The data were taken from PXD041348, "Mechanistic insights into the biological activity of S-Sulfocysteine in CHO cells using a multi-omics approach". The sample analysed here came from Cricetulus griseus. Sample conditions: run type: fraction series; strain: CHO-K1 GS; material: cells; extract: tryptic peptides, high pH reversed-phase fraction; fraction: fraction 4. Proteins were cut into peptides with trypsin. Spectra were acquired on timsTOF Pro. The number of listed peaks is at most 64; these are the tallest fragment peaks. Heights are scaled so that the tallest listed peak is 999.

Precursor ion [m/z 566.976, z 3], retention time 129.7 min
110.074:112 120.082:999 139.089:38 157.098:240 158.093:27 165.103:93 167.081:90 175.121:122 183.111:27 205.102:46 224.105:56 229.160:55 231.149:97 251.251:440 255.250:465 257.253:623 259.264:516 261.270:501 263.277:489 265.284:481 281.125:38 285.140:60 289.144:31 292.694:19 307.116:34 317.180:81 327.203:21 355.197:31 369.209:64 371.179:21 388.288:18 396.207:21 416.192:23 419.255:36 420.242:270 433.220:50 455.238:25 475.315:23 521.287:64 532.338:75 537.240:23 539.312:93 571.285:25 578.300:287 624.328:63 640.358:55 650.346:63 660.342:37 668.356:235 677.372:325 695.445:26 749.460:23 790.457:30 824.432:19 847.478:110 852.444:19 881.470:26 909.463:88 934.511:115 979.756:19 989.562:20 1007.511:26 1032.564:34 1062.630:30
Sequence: [+304.2071]-DFTPSGIVGAFQR
Confidence in the match: 0.99
Theoretical neutral mass: 1697.9062 Da | Cleavages seen: 9 of 12 | Neutral mass: 1697.906 Da | Order not shown by the fragments: F2-T3, A10-Q12
Peak assignments: 120.08 = Imm-F, 677.37 = y6, 578.30 = y5, 420.24 = b1, 668.36 = b3, 175.12 = y1, 934.51 = y9, 847.48 = y8, 539.31 = a2, 909.46 = b6, 521.29 = y4, 650.35 = b3-H2O, 640.36 = a3, 433.22 = y3-NH3, 660.34 = y6-NH3, 355.20 = PSGI internal, 790.46 = y7, 158.09 = y1-NH3, 881.47 = a6, 327.20 = GIVG internal, 852.44 = b5